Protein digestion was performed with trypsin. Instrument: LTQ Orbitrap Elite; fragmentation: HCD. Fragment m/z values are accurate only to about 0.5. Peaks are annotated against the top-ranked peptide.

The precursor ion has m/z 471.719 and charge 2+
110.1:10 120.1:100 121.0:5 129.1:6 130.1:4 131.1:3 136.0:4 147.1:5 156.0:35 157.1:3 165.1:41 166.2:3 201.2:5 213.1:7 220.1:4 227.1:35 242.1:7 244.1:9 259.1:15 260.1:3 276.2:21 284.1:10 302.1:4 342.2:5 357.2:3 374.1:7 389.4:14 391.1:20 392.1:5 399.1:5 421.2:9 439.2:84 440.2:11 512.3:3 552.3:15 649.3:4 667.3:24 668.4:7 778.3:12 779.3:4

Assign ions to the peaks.
ion	m/z
y1 +H	156.0
y2 +A	227.1
y3 +D	342.2
y4 +P	439.2
y4++	220.1
y5 +I	552.3
y6 +D	667.3
b2 +FQ	276.2
b3 +D	391.1
y4-H2O	421.2
y6-H2O	649.3
y7-NH3	778.3
y7-H2O++	389.4
b2-NH3	259.1
b3-NH3	374.1
immonium H	110.1
b3 isotope	392.1
y4 isotope	440.2
y6 isotope	668.4
y7-NH3 isotope	779.3

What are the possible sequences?
1) FQDIPDAH | 0.99